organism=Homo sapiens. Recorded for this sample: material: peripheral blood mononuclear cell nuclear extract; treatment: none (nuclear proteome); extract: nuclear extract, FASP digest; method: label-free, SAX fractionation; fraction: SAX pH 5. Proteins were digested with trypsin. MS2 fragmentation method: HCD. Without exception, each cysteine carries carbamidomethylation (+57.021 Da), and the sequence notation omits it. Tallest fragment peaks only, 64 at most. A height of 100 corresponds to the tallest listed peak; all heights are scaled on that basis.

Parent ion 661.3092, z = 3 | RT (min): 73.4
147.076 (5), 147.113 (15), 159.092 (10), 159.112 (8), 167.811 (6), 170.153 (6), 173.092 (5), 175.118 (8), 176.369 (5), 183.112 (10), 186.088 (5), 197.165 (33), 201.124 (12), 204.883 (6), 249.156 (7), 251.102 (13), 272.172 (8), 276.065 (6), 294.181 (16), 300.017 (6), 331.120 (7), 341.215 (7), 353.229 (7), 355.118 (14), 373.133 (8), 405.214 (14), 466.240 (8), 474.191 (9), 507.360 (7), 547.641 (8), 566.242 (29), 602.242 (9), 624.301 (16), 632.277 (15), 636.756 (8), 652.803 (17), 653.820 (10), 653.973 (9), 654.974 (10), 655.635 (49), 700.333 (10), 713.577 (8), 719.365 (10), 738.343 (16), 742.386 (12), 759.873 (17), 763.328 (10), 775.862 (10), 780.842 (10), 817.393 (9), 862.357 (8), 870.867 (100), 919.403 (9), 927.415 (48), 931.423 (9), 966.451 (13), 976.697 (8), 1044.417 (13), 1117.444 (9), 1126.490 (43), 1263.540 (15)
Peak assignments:
m/z 147.113: y1
m/z 294.181: y2
m/z 624.301: y5
m/z 738.343: y6
m/z 966.451: y8
m/z 1126.490: y9
m/z 1263.540: y10
m/z 632.277: y10²⁺
m/z 870.867: y14²⁺
m/z 927.415: y15²⁺
m/z 719.365: b6
m/z 566.242: b9²⁺
m/z 780.842: b13²⁺
m/z 405.214: y3-NH3
m/z 862.357: y14-NH3²⁺
m/z 655.635: precursor-NH3³⁺
m/z 183.112: int(IS-H2O)
m/z 201.124: int(IS)
m/z 276.065: int(CD)
Leading candidate: KISENFHCDLNSDQFK (almost certain)
Formula: C85H128N24O29S
Calculated monoisotopic mass: 1980.9000 Da
Mass error: +2.9 ppm
Backbone bonds with an ion: 11 of 15
Protein: Dedicator of cytokinesis protein 8 (DOCK8, Q8NF50)
Observed mass: 1980.906 Da
Stretches of unproven order: S3-F6, S12-D13